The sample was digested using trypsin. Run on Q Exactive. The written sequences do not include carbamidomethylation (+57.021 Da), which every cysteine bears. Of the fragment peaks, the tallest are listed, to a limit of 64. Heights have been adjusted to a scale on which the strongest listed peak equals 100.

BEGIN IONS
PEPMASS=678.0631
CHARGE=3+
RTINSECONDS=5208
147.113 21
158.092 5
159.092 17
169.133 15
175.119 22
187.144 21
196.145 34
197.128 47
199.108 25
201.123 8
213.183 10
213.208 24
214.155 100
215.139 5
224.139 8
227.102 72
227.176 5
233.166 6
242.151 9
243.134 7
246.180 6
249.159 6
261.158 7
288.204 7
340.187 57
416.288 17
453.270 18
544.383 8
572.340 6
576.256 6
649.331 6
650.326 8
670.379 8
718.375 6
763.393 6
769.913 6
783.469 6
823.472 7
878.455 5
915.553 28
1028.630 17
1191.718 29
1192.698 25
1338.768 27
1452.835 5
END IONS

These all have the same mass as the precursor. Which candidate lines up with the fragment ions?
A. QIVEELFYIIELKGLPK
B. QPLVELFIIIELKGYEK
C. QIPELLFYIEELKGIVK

C, namely QIPELLFYIEELKGIVK.

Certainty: 0.99
What each peak is: y1 = 147.11, a2 = 214.16, b2-H2O = 224.14, b2 = 242.15, y2 = 246.18, IPE internal = 340.19, y4 = 416.29, IPEL internal = 453.27, y5 = 544.38, b7-H2O = 823.47, y8 = 915.55, y9 = 1028.63, y11 = 1338.77